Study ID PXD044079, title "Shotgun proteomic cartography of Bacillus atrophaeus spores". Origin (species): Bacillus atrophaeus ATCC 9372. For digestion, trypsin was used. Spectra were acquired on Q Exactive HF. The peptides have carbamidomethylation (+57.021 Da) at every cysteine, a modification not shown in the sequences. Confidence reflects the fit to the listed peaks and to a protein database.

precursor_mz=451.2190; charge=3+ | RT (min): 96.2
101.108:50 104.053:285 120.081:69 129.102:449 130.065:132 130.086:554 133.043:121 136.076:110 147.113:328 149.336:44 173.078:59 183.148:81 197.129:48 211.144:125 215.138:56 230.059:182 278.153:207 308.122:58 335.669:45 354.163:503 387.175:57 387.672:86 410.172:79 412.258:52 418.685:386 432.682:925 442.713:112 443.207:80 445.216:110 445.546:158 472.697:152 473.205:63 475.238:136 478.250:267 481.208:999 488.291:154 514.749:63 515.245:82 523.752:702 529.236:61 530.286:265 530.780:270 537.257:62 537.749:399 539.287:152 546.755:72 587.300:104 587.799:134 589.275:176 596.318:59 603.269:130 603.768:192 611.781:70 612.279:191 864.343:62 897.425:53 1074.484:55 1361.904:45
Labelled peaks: 147.113 (y1 +K), 278.153 (y2 +M), 488.291 (y4 +PI), 539.287 (y9^2), 596.318 (y10^2 +N), 1074.484 (b9), 129.102 (y1-18), 130.086 (y1-17), 530.286 (y9-18^2), 530.780 (y9-17^2), 587.300 (y10-18^2), 587.799 (y10-17^2), 133.043 (a1), 445.216 (precursor-18^3), 445.546 (precursor-17^3), 101.108 (immonium K), 104.053 (immonium M)
Likeliest peptide: CNPVLLEPIMK with a calcium ion in place of two protons (+37.947 Da); the site is not settled
Confidence: 0.90
Protein's organism: Bacillus atrophaeus | Observed mass: 1350.635 Da